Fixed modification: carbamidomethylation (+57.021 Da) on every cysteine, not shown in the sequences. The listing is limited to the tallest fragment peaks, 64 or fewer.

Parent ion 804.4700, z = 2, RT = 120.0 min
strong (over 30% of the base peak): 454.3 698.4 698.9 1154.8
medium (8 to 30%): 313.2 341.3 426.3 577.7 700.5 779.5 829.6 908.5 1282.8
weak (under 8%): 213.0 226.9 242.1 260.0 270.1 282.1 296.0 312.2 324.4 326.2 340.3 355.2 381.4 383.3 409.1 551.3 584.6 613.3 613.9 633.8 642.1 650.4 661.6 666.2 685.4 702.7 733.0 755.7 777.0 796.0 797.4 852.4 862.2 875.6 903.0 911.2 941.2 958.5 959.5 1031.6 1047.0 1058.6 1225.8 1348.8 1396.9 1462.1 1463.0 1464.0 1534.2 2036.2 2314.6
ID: VIIGAPVEEPETLIK (very strong)
PTMs: none | Theoretical neutral mass: 1606.9182 Da | Explained intensity: 69% | Bonds covered: 9 of 14 | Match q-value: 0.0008 | Protein: Dinitrogenase iron-molybdenum cofactor domain-containing protein (dnm_096500, A0A975BXI4) | Position in protein: 80-94 | Species: Desulfonema magnum | Observed mass: 1606.925 Da | Residues whose order the peaks leave open: V1-I2, P10-L13, I14-K15
Matched peaks:
260.0  y(2)
700.5  y(6)
829.6  y(7)
958.5  y(8)
1154.8  y(10)
577.7  y(10)++
1225.8  y(11)
613.3  y(11)++
1282.8  y(12)
642.1  y(12)++
698.4  y(13)++
213.0  b(2)
326.2  b(3)
383.3  b(4)
454.3  b(5)
551.3  b(6)
650.4  b(7)
779.5  b(8)
908.5  b(9)
1348.8  b(13)
242.1  y(2)-H2O
426.3  a(5)

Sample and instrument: Source organism: Desulfonema magnum str. Montpellier. The study asks how the sulfate-reducing Desulfobacteraceae family achieves its broad substrate range, using proteogenomics of six representative species grown on many substrates. This dataset holds shotgun proteomes of Desulfonema magnum cells grown with different single organic substrates (aliphatic acids and aromatic compounds), one run per substrate here. Sample conditions: material: cells; medium: butyrate; extract: whole-cell lysate, in-solution tryptic digest (shotgun). The digestion used trypsin. Note that the instrument was Bruker Daltonics amaZon series. The fragment scans are low resolution (about ±0.5 m/z).